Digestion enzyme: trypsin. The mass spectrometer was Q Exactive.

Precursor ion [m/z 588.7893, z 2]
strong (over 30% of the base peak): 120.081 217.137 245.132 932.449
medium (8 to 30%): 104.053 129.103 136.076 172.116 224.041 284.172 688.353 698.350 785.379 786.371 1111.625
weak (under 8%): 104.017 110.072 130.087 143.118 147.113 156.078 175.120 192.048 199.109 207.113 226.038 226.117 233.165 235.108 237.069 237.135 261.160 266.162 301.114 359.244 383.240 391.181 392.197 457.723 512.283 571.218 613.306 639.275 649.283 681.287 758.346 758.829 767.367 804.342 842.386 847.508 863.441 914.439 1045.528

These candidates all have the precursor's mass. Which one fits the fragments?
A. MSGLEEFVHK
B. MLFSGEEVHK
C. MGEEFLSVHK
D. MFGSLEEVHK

B: MLFSGEEVHK.

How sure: almost certain
Peak assignments:
104.053,immonium M
110.072,immonium H
120.081,immonium F
129.103,y1-H2O
130.087,y1-NH3
147.113,y1
207.113,internal FS-CO
217.137,a2
233.165,internal LF-CO
235.108,internal FS
237.135,internal VH
245.132,b2
261.160,internal LF
266.162,y2-H2O
284.172,y2
383.240,y3
392.197,b3
457.723,y8-H2O 2+
512.283,y4
698.350,y6
767.367,y7-H2O
785.379,y7
914.439,y8-H2O
932.449,y8
1045.528,y9